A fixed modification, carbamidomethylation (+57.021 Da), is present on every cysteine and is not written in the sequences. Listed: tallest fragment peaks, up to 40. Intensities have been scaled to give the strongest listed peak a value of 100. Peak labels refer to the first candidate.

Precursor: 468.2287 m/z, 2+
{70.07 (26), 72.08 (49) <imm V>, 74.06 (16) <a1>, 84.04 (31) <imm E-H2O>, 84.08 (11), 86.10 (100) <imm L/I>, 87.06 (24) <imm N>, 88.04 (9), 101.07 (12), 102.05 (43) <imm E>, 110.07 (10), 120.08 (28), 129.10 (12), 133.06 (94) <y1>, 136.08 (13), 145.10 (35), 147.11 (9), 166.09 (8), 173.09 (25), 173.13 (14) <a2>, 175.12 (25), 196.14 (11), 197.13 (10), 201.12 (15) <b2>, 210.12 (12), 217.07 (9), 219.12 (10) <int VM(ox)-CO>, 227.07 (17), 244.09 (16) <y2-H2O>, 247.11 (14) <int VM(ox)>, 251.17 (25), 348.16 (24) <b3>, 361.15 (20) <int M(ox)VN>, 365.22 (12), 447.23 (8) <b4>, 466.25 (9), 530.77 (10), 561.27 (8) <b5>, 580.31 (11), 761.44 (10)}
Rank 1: TVM(ox)VNIEN
Conf.: near certain
Calculated monoisotopic mass: 934.4430 Da; Bond coverage: 5 of 7; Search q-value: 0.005; Protein match: Complement C3 (C3, P01024); Protein positions: 162-169; Taxon: Homo sapiens; Neutral mass: 934.443 Da; Cleavage: one end was not made by the enzyme; Residues whose order the peaks leave open: T1-V2, I6-E7

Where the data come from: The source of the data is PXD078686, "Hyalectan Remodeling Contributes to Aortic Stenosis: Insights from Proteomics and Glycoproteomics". Biological source: Homo sapiens. Sample conditions: material: aortic valve leaflet; extract: 4 M guanidine hydrochloride extract (core matrisome), deglycosylated. The protease used was trypsin. These are HCD spectra acquired on Q Exactive HF.